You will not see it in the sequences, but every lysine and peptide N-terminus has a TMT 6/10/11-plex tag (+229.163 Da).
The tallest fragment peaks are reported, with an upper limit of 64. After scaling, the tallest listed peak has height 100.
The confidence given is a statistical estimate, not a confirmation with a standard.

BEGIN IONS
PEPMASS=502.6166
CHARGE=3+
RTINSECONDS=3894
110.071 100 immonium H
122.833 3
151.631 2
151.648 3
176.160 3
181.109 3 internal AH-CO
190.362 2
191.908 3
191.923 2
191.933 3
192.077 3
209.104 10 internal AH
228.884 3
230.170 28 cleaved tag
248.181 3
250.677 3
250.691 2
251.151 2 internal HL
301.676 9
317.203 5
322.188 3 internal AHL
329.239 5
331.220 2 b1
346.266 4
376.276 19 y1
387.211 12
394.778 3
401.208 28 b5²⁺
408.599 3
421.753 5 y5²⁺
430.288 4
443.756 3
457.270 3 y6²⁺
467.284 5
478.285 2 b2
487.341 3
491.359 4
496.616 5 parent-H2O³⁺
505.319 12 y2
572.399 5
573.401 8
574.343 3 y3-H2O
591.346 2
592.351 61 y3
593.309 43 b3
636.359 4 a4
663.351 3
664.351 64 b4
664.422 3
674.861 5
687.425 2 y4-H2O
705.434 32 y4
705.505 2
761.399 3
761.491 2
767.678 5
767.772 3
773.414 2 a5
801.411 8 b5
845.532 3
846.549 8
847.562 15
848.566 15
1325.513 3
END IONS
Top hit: TFDAHLSEK (99%)
Calculated monoisotopic mass: 1504.8291 Da | Intensity explained: 71% | Cleavages seen: 8 of 8 | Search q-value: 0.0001 | Residues the ladder does not order: none

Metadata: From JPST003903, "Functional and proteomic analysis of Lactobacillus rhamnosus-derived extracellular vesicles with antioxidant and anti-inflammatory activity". Source organism: Lacticaseibacillus rhamnosus. Experimental condition: strain: BS-Pro-8 (KCTC 15876BP); material: bacterial vesicles (extracellular vesicles and cell-derived vesicles, pooled); method: TMT 6-plex, nano-LC C18, Orbitrap Exploris 480; tmt channels: extracellular vesicles and cell-derived vesicles. The protease here was trypsin. Precursors were fragmented using HCD.